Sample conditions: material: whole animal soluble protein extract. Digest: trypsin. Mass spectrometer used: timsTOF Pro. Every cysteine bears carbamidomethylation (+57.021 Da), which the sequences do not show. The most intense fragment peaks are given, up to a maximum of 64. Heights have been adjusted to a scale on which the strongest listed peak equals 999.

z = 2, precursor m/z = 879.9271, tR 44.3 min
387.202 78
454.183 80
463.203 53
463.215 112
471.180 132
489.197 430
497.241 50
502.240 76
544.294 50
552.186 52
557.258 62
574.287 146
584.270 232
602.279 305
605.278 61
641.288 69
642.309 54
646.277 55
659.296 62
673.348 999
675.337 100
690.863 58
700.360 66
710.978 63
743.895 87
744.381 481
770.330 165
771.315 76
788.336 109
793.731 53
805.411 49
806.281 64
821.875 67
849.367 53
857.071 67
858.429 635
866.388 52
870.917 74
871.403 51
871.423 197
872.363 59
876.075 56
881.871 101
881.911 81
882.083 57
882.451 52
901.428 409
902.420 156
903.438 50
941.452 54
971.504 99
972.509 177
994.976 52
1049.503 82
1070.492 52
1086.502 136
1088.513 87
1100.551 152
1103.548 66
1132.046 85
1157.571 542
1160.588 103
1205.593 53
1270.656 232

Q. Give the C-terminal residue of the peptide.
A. Arginine (R)

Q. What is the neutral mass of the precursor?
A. That works out to 1757.840 Da: (m/z − 1.00728) × 2.

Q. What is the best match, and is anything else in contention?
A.
* TGDSQIGEINAPICQR | near certain

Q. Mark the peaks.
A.
  463.20 y3
  471.18 b5-H2O
  489.20 b5
  574.29 a6
  584.27 b6-H2O
  602.28 b6
  641.29 b7-H2O
  659.30 b7
  673.35 y5
  690.86 y12-H2O++
  744.38 y6
  770.33 b8-H2O
  771.32 b8-NH3
  788.34 b8
  858.43 y7
  870.92 precursor-H2O++
  871.40 precursor-NH3++
  901.43 b9
  971.50 y8
  1086.50 b11
  1100.55 y9
  1157.57 y10
  1270.66 y11

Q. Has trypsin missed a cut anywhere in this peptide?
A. None present.

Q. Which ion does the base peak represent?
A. The ion y5 gives the peak at m/z 673.348; it corresponds to the last 5 residues (PICQR), charge 1+.